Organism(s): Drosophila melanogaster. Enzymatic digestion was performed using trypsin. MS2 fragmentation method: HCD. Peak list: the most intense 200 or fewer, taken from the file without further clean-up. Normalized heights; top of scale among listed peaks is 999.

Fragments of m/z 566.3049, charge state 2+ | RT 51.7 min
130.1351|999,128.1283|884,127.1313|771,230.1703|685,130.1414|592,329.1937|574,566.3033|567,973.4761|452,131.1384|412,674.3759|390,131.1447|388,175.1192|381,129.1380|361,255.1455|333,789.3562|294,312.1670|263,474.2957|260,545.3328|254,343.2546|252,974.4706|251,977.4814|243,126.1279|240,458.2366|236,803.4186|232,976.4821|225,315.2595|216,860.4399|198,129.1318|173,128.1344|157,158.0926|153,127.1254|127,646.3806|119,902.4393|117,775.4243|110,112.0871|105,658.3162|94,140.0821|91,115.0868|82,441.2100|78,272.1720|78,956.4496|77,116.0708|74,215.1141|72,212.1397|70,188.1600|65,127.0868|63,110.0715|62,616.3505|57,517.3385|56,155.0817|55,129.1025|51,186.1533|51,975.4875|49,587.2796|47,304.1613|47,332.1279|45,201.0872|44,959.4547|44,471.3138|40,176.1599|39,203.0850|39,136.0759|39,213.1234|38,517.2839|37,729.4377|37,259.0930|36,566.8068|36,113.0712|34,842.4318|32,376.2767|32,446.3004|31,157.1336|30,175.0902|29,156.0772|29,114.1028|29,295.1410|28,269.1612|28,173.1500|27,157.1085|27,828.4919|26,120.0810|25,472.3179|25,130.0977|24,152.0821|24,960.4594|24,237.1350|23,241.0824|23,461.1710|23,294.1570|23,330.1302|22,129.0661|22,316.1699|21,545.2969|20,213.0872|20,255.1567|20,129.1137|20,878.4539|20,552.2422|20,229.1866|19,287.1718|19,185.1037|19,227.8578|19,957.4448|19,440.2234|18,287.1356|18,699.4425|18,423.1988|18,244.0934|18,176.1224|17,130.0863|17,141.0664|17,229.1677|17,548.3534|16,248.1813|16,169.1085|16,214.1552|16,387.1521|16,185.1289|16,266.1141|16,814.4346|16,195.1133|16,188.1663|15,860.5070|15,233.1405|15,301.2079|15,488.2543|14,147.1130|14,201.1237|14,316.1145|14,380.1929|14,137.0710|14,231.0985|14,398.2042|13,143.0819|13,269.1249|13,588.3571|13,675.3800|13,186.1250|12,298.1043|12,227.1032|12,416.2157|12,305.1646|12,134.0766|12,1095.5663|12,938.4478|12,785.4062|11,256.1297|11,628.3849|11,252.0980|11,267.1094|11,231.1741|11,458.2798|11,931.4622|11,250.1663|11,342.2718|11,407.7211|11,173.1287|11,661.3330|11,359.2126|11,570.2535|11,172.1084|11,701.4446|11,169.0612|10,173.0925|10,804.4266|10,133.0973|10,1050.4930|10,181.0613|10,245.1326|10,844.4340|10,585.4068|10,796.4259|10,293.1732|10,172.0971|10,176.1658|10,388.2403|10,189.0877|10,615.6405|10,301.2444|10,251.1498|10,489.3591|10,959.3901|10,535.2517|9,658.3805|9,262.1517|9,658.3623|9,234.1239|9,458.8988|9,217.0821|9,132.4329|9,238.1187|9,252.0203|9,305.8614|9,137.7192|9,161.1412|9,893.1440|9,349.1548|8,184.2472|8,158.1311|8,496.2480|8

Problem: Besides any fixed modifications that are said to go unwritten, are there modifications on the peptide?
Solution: Yes, it carries a TMT 6/10/11-plex tag on the N-terminus.

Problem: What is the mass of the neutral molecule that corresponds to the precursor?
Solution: 1130.595 Da = 2 × (m/z − 1.00728).

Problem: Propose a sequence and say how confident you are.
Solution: [TMT6plex]-IMAEEGPR
Conf.: very high

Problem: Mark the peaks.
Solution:
ion	m/z
y1	175.1192
y2	272.1720
y3	329.1937
y4	458.2366
y5	587.2796
y6	658.3162
y7	789.3562
b1	343.2546
b2	474.2957
b3	545.3328
b4	674.3759
b5	803.4186
b6	860.4399
y1-18	157.1085
y1-17	158.0926
y2-17	255.1455
y3-17	312.1670
y4-18	440.2234
y4-17	441.2100
y5-17	570.2535
b5-18	785.4062
b6-18	842.4318
a1	315.2595
a2	446.3004
a3	517.3385
a4	646.3806
a5	775.4243
parent^2	566.3033
internal GP-28	127.0868
internal GP	155.0817
internal AE-28	173.0925
internal MA-28	175.0902
internal AE	201.0872
internal MA	203.0850
internal EE-28	231.0985
internal EE-18	241.0824
internal EE	259.0930
internal EEG-18	298.1043
internal EEG	316.1145
internal AEE	330.1302
internal MAE	332.1279
internal AEEG	387.1521
internal MAEE	461.1710
immonium R-17	112.0871
immonium R	129.1137
intact tag	230.1703
tag reporter	126.1279
tag reporter	127.1254
tag reporter	127.1313
tag reporter	128.1283
tag reporter	128.1344
tag reporter	129.1318
tag reporter	129.1380
tag reporter	130.1351
tag reporter	130.1414
tag reporter	131.1384
tag reporter	131.1447
y1 13C	176.1224
intact tag 13C	231.1741
parent^2 13C	566.8068
b4 13C	675.3800
b5 13C	804.4266

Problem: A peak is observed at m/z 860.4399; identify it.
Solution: The m/z 860.4399 peak is b6, meaning the first 6 residues (IMAEEG), charge 1+.

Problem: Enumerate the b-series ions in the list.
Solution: b1, b2, b3, b4, b5 and b6.